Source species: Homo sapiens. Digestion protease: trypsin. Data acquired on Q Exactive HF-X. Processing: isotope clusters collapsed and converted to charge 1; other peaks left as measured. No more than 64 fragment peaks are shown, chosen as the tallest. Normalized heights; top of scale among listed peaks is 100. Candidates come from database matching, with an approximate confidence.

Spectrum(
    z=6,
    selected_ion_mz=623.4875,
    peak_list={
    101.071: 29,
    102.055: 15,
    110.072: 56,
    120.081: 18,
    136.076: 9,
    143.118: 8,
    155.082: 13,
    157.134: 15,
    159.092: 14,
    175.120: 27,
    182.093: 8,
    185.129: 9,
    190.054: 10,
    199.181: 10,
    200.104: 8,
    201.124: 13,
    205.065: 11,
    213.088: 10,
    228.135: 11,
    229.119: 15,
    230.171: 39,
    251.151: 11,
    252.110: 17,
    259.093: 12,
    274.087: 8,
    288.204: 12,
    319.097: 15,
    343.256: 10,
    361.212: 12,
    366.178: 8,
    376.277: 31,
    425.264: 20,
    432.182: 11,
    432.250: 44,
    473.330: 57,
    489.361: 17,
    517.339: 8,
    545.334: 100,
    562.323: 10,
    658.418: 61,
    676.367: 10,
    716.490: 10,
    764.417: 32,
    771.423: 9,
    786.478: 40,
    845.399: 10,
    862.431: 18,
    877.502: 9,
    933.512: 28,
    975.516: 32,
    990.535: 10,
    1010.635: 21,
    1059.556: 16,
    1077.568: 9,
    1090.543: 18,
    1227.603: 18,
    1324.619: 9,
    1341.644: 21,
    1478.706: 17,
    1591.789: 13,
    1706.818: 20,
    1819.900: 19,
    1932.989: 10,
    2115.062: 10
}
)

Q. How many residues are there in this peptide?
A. Length: 31 residues.

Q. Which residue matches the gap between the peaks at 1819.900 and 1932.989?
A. For a gap of 113.089, the match is leucine or isoleucine (L/I), with residue mass 113.084.

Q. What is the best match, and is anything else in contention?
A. [TMT6plex]-MALIQM[Oxidation]GSVEEAVQALIDLHNHDLGENHHLR, 99%

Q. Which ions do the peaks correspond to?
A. immonium Q 101.07, immonium E 102.06, immonium H 110.07, int(AL-CO) 157.13, y1 175.12, int(AL) 185.13, int(QA) 200.10, int(VE-CO) 201.12, int(M[Oxidation]G) 205.07, int(VQ) 228.14, int(VE) 229.12, cleaved tag 230.17, int(LH) 251.15, int(HN) 252.11, int(EE) 259.09, y2 288.20, b1 361.21, int(DLH) 366.18, y3 425.26, b2 432.25, a3 517.34, b3 545.33, y4 562.32, b4 658.42, y5 676.37, b5 786.48, y7-NH3 845.40, y7 862.43, b6 933.51, y8 975.52, b7 990.54, b8-H2O 1059.56, b8 1077.57, y9 1090.54, y10 1227.60, y11-NH3 1324.62, y11 1341.64, y12 1478.71, y13 1591.79, y14 1706.82, y15 1819.90, y16 1932.99, y18-NH3 2115.06

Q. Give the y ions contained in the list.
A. y1, y2, y3, y4, y5, y7, y8, y9, y10, y11, y12, y13, y14, y15 and y16.

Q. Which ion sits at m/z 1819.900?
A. The ion observed at m/z 1819.900 is y15. It represents the last 15 residues (IDLHNHDLGENHHLR), charge 1+.

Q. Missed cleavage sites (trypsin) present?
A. None were missed.